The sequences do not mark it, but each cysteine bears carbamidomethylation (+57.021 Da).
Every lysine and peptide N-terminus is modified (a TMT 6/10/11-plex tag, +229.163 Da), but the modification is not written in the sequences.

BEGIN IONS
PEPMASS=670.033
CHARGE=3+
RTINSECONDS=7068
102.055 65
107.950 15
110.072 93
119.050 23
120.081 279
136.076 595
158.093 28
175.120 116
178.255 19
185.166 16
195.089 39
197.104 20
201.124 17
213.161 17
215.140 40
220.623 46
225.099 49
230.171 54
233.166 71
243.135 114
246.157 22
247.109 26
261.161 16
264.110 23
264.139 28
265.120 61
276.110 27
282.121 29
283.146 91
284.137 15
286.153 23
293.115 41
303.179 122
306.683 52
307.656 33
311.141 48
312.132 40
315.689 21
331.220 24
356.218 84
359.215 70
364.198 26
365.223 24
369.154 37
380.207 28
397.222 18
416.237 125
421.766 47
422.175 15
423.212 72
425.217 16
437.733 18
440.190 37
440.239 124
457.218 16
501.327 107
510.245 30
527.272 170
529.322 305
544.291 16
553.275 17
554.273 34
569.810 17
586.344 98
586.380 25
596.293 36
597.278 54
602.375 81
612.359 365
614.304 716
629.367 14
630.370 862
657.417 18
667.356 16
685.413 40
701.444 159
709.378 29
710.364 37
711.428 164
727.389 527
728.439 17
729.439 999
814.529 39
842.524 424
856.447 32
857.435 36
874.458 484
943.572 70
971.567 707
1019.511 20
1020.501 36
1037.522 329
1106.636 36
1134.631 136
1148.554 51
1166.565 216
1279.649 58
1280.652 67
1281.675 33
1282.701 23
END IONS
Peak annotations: 175.120 (y(1)+), 246.157 (y(2)+), 303.179 (y(3)+), 440.239 (y(4)+), 220.623 (y(4)++), 527.272 (y(5)+), 264.139 (y(5)++), 614.304 (y(6)+), 307.656 (y(6)++), 727.389 (y(7)+), 364.198 (y(7)++), 874.458 (y(8)+), 437.733 (y(8)++), 1037.522 (y(9)+), 1166.565 (y(10)+), 1279.649 (y(11)+), 359.215 (b(1)+), 416.237 (b(2)+), 529.322 (b(3)+), 630.370 (b(4)+), 729.439 (b(5)+), 842.524 (b(6)+), 971.567 (b(7)+), 1134.631 (b(8)+), 158.093 (y(1)-NH3+), 286.153 (y(3)-NH3+), 423.212 (y(4)-NH3+), 510.245 (y(5)-NH3+), 596.293 (y(6)-H2O+), 597.278 (y(6)-NH3+), 709.378 (y(7)-H2O+), 710.364 (y(7)-NH3+), 856.447 (y(8)-H2O+), 857.435 (y(8)-NH3+), 1019.511 (y(9)-H2O+), 1020.501 (y(9)-NH3+), 1148.554 (y(10)-H2O+), 612.359 (b(4)-H2O+), 711.428 (b(5)-H2O+), 331.220 (a(1)+), 501.327 (a(3)+), 602.375 (a(4)+), 701.444 (a(5)+), 814.529 (a(6)+), 943.572 (a(7)+), 1106.636 (a(8)+), 185.166 (internal-VL-CO), 195.089 (internal-HG), 197.104 (internal-SH-CO), 201.124 (internal-TV), 213.161 (internal-VL), 215.140 (internal-LT), 225.099 (internal-SH), 233.166 (internal-FI-CO), 243.135 (internal-LE), 261.161 (internal-FI), 264.110 (internal-SHG-H2O), 265.120 (internal-EY-CO), 282.121 (internal-SHG), 283.146 (internal-YF-CO), 293.115 (internal-EY), 311.141 (internal-YF), 312.132 (internal-SSH), 369.154 (internal-SSHG), 425.217 (internal-ISSH), 102.055 (imm E), 110.072 (imm H), 120.081 (imm F), 136.076 (imm Y), 230.171 (whole tag), 1280.652 (y(11)+ 13C)
Top hit: EGLTVLEYFISSHGAR (high)
PTMs: only the fixed ones | Theoretical neutral mass: 2007.0628 Da | Explained intensity: 92% | Source protein: DNA-directed RNA polymerase subunit beta' (rpoC, Q250N9) | Protein's organism: Desulfitobacterium hafniense | Observed mass: 2007.077 Da

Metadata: Organism(s): Desulfitobacterium hafniense DCB-2. The proteins underwent trypsin digestion. Tandem mass spectra were obtained on Orbitrap Fusion Lumos by means of HCD fragmentation.